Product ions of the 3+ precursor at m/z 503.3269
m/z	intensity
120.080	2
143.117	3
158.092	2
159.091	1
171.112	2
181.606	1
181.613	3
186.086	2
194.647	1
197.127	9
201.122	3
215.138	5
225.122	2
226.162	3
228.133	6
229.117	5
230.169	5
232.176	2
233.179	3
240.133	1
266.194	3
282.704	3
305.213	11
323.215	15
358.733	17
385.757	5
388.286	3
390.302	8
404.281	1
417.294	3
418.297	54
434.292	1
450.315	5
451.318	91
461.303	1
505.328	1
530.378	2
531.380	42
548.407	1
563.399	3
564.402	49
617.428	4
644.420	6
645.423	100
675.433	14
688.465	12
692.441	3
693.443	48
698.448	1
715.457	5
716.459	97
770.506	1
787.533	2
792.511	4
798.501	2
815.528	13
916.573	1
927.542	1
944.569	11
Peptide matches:
1) (tmtpro)-LINAVELK(tmtpro): 99%
Modifications: a TMTpro tag on the N-terminus and a TMTpro tag on K8
Theoretical neutral mass: 1506.9631 Da
Share of listed intensity explained: 84%
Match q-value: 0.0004
Source protein: Methionine--tRNA ligase, cytoplasmic (MARS1, P56192)
Location: 424-431
Precursor neutral mass: 1506.959 Da
Peak labels:
143.117: AV-CO internal
158.092: NA-CO internal
171.112: AV internal
186.086: NA internal
201.122: VE-CO internal
226.162: y1^2
228.133: IN internal
229.117: VE internal
282.704: y2^2
305.213: whole tag
390.302: a1
418.297: b1
434.292: y1-NH3
451.318: y1
531.380: b2
564.402: y2
617.428: a3
645.423: b3
675.433: y3-H2O
688.465: a4
693.443: y3
698.448: b4-H2O
716.459: b4
787.533: a5
792.511: y4
798.501: b5-NH3
815.528: b5
916.573: a6
927.542: b6-NH3
944.569: b6

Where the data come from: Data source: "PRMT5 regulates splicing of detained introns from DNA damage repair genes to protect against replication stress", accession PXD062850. The sample derives from Homo sapiens. Sample conditions: material: Merkel cell carcinoma cells. The proteins were cleaved with trypsin. Fragment spectra were generated by HCD and measured on Orbitrap Eclipse.